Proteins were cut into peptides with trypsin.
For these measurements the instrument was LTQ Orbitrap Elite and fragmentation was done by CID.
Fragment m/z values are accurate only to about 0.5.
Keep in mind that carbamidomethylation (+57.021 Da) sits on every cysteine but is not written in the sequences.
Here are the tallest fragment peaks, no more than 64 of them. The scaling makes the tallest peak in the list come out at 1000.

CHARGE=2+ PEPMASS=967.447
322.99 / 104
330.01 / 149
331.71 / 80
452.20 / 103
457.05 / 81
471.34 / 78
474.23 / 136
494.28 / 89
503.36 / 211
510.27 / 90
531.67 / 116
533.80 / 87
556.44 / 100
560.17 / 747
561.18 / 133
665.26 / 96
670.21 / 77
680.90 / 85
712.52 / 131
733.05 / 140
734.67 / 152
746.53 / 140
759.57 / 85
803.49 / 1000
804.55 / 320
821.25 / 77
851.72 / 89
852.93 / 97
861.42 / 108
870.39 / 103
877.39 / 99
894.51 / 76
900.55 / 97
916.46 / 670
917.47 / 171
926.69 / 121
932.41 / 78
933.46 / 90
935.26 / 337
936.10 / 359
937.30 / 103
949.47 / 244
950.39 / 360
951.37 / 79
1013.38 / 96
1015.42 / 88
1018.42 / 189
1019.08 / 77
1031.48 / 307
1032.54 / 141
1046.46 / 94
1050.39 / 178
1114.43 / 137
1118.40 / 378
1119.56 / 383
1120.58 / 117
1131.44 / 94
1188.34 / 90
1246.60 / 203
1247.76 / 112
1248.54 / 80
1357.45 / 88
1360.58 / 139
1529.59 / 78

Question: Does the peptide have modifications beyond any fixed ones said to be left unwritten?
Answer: Yes, it bears cyclisation to pyroglutamate on the N-terminus and oxidation on M3.

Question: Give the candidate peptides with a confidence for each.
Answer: [Gln->pyro-Glu]-QAM[Oxidation]EDNKSDIGWGSQIR
Probability: 99%
Next best: none

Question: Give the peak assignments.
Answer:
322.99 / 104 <unassigned>
330.01 / 149 <b3>
331.71 / 80 <unassigned>
452.20 / 103 <b8^2+>
457.05 / 81 <unassigned>
471.34 / 78 <unassigned>
474.23 / 136 <unassigned>
494.28 / 89 <unassigned>
503.36 / 211 <y4>
510.27 / 90 <unassigned>
531.67 / 116 <unassigned>
533.80 / 87 <unassigned>
556.44 / 100 <unassigned>
560.17 / 747 <y5>
561.18 / 133 <y5 isotope>
665.26 / 96 <unassigned>
670.21 / 77 <b6-18>
680.90 / 85 <y12^2+>
712.52 / 131 <unassigned>
733.05 / 140 <unassigned>
734.67 / 152 <unassigned>
746.53 / 140 <y6>
759.57 / 85 <unassigned>
803.49 / 1000 <y7>
804.55 / 320 <y7 isotope>
821.25 / 77 <unassigned>
851.72 / 89 <unassigned>
852.93 / 97 <unassigned>
861.42 / 108 <unassigned>
870.39 / 103 <unassigned>
877.39 / 99 <unassigned>
894.51 / 76 <unassigned>
900.55 / 97 <unassigned>
916.46 / 670 <y8>
917.47 / 171 <y8 isotope>
926.69 / 121 <unassigned>
932.41 / 78 <unassigned>
933.46 / 90 <unassigned>
935.26 / 337 <unassigned>
936.10 / 359 <unassigned>
937.30 / 103 <unassigned>
949.47 / 244 <unassigned>
950.39 / 360 <unassigned>
951.37 / 79 <unassigned>
1013.38 / 96 <y9-18>
1015.42 / 88 <unassigned>
1018.42 / 189 <b9>
1019.08 / 77 <unassigned>
1031.48 / 307 <y9>
1032.54 / 141 <y9 isotope>
1046.46 / 94 <unassigned>
1050.39 / 178 <unassigned>
1114.43 / 137 <b10-17>
1118.40 / 378 <y10>
1119.56 / 383 <unassigned>
1120.58 / 117 <unassigned>
1131.44 / 94 <b10>
1188.34 / 90 <b11>
1246.60 / 203 <y11>
1247.76 / 112 <y11 isotope>
1248.54 / 80 <unassigned>
1357.45 / 88 <b12-17>
1360.58 / 139 <y12>
1529.59 / 78 <unassigned>

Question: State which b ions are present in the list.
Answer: b3, b8, b9, b10 and b11.

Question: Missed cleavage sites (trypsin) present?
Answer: Yes, 1; the enzyme did not cut after K7.